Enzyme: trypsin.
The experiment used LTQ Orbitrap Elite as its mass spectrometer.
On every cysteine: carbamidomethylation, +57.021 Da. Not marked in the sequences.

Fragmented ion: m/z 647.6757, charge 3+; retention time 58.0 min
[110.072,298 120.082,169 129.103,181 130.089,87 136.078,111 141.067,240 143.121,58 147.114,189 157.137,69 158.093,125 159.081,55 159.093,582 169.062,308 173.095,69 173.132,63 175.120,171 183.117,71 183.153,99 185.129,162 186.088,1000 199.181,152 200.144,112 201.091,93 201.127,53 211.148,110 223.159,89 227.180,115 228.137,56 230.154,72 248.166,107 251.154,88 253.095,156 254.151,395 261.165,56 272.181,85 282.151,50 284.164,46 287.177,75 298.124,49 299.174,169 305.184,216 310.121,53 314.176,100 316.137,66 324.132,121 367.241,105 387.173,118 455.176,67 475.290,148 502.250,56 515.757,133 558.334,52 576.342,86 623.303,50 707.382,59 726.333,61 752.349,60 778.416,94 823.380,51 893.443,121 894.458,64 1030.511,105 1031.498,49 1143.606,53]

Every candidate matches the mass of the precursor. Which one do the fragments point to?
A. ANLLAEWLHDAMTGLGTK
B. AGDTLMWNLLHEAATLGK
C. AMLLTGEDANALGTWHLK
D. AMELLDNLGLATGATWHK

Choice A, ANLLAEWLHDAMTGLGTK. In terms of matched b and y ions, the counts are 11 for A, 1 for B, 1 for C and 1 for D.

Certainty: secure, 99%
Peak labels:
147.11: y1
248.17: y2
305.18: y3
475.29: y5
576.34: y6
707.38: y7
778.42: y8
893.44: y9
1030.51: y10
515.76: y10^2
186.09: b2
299.17: b3
129.10: y1-H2O
130.09: y1-NH3
230.15: y2-H2O
287.18: y3-H2O
201.13: y4-NH3^2
558.33: y6-H2O
169.06: b2-NH3
158.09: a2
185.13: int LA
223.16: int LH-CO
228.14: int NL
251.15: int LH
253.10: int HD
314.18: int LAE
324.13: int HDA
455.18: int HDAM
110.07: imm H
159.09: imm W